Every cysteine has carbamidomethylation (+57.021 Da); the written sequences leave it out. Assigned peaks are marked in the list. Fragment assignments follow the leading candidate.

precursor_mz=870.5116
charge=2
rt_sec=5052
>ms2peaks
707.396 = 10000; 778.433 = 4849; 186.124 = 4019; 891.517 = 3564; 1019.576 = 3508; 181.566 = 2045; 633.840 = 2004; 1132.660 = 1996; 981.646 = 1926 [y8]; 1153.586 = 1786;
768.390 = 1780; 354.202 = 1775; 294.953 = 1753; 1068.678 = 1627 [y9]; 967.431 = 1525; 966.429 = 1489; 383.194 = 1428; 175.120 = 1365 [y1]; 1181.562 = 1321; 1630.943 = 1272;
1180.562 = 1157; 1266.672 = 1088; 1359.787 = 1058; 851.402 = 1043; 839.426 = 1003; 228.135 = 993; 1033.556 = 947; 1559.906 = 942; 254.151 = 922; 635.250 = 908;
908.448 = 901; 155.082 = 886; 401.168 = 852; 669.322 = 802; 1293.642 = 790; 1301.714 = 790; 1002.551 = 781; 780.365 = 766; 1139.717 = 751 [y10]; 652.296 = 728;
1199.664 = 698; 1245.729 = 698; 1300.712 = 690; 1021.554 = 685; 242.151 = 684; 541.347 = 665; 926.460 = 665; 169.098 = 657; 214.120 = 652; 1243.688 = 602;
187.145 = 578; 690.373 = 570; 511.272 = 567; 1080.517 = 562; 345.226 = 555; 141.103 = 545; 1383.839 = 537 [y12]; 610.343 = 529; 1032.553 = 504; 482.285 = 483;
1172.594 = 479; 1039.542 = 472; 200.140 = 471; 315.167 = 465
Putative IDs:
1) GEIGPFASPK[Acetyl]TIILVR (strong)
Modified residues: acetylation on K10 | Elemental formula: C81H134N20O22 | Monoisotopic mass: 1738.9982 Da | Mass error: +6.0 ppm | Matched intensity: 7% | Bond coverage: 5 of 15 | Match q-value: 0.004 | Protein: Acetyl-coenzyme A synthetase 2 (ACS2, P52910) | Organism: Saccharomyces cerevisiae | Observed mass: 1739.009 Da

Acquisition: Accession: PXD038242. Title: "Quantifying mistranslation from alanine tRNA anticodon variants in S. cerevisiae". Biological source: Saccharomyces cerevisiae. Recorded for this sample: material: cells; medium: medium lacking leucine and uracil. Enzymatic digestion was performed using trypsin. MS instrument: Orbitrap Eclipse | fragmentation: HCD.